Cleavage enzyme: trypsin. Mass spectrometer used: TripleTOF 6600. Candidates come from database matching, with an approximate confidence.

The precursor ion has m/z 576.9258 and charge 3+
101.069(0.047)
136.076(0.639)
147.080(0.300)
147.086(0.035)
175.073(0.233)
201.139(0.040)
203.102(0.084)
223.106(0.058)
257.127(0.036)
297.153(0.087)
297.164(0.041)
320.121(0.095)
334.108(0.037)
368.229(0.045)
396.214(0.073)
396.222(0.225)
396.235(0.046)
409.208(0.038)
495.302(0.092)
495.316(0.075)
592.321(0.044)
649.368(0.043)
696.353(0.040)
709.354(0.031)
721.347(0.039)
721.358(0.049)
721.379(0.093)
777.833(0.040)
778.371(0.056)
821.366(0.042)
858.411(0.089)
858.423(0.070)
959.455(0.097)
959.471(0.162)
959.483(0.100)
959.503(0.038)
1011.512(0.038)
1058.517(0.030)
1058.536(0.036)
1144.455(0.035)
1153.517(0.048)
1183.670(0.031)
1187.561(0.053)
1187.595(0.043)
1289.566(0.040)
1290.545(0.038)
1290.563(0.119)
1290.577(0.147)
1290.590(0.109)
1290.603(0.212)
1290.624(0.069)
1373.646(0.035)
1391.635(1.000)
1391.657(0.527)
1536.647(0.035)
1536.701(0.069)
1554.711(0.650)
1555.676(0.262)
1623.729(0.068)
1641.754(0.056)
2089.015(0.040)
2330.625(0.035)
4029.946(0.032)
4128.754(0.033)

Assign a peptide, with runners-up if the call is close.
SSYTCEVTHEGSTVTK [secure, 99%]

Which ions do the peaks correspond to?
136.076 Imm-Y
175.073 b2
320.121 b3-18
334.108 TCE internal
592.321 y6
721.379 y7
821.366 y15^2
858.423 y8
959.483 y9
1058.536 y10
1187.595 y11
1290.603 y12
1373.646 y13-18
1391.657 y13
1536.701 y14-18
1554.711 y14
1623.729 y15-18
1641.754 y15

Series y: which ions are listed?
y6, y7, y8, y9, y10, y11, y12, y13, y14 and y15.

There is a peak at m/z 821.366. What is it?
At m/z 821.366: y15^2, corresponding to the last 15 residues (SYTCEVTHEGSTVTK), charge 2+.

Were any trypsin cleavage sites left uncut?
No missed sites.

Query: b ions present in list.
b2.